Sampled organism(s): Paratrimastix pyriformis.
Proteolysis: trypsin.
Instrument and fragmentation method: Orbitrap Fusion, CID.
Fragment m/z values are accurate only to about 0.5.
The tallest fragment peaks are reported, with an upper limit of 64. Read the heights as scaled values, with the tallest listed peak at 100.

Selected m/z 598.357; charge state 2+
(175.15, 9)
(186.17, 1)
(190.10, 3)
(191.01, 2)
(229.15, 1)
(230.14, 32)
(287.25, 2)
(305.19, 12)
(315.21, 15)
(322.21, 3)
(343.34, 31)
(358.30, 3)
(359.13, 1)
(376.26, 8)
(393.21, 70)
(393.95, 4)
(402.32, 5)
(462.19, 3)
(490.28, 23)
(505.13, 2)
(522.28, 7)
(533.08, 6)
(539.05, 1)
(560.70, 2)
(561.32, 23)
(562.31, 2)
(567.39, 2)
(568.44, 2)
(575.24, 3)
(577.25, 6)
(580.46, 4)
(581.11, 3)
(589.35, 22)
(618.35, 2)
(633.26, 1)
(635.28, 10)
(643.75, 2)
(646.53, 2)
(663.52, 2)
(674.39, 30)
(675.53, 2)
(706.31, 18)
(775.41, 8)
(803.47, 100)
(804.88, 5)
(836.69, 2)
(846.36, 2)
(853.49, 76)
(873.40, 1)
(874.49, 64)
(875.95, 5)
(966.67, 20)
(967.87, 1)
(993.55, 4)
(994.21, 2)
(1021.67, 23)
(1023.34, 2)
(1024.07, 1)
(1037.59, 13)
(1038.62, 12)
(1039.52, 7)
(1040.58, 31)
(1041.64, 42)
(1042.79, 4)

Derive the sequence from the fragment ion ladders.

The precursor sits at m/z 598.357 with charge 2+, so the neutral mass is 1194.699 Da.

y series, C-terminal end first, starting from the mass of water plus a proton (19.018):
y1 175.15: +156.13 = R
y2 322.21: +147.06 = F
y3 393.21: +71.00 = A
y4 522.28: +129.07 = E
y5 635.28: +113.00 = L/I
y6 706.31: +71.03 = A
y7 853.49: +147.18 = F
Step from the last y ion to MH+: 342.22 = L/I with the terminal +229.16

b ladder, starting at 1.007 for a proton, read from the N-terminus:
b1 343.34: +342.33 = L/I with the terminal +229.16
b2 490.28: +146.94 = F
b3 561.32: +71.04 = A
b4 674.39: +113.07 = L/I
b5 803.47: +129.08 = E
b6 874.49: +71.02 = A
b7 1021.67: +147.18 = F
Gap between the last b ion and the whole peptide (MH+, less water): 156.03 = R

This spectrum was matched to [TMT6plex]-LFALEAFR, which has a computed mass of 1194.696 Da. Caveat: nothing in these steps tells L from I.

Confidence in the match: secure, 99%
Interpreted peaks: y1 at 175.15, y2-NH3 at 305.19, a1 at 315.21, y2 at 322.21, b1 at 343.34, y3-NH3 at 376.26, y3 at 393.21, a2 at 462.19, b2 at 490.28, y4-NH3 at 505.13, y4 at 522.28, b3 at 561.32, b3 M+1 at 562.31, parent-H2O 2+ at 589.35, y5-NH3 at 618.35, y5 at 635.28, b4 at 674.39, b4 M+1 at 675.53, y6 at 706.31, a5 at 775.41, b5 at 803.47, y7 at 853.49, b6 at 874.49, a7 at 993.55, b7 at 1021.67